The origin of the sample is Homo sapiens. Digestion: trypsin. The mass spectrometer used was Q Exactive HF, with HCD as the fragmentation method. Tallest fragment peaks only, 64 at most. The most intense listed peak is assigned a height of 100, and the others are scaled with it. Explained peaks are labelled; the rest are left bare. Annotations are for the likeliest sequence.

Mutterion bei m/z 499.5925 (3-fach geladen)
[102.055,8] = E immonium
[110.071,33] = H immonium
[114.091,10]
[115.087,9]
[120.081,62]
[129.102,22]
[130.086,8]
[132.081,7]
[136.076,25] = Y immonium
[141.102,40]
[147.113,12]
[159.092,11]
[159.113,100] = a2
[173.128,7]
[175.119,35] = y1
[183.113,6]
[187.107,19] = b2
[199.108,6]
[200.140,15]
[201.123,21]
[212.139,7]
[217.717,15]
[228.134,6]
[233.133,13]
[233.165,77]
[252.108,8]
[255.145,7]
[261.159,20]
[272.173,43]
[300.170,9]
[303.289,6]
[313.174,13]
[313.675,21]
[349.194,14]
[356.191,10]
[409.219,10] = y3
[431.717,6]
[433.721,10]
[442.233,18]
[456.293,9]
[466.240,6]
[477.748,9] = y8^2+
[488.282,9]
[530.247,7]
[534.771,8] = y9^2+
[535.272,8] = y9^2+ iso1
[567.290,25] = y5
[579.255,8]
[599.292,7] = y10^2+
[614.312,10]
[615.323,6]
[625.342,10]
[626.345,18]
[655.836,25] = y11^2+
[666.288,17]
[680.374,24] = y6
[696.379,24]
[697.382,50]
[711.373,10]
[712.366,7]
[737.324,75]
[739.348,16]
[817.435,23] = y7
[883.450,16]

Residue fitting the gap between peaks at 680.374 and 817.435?
The spacing of 137.061 matches histidine (H), whose residue mass is 137.059.

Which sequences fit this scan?
SVLENHHLSAAYR
How sure: firm, 99%

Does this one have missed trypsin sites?
Missed cleavages: none.

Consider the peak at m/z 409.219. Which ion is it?
That peak, m/z 409.219, is y3: the last 3 residues (AYR), charge 1+.

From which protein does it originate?
Dual specificity calcium/calmodulin-dependent 3',5'-cyclic nucleotide phosphodiesterase 1C (PDE1C, Q14123), residues 295 to 307.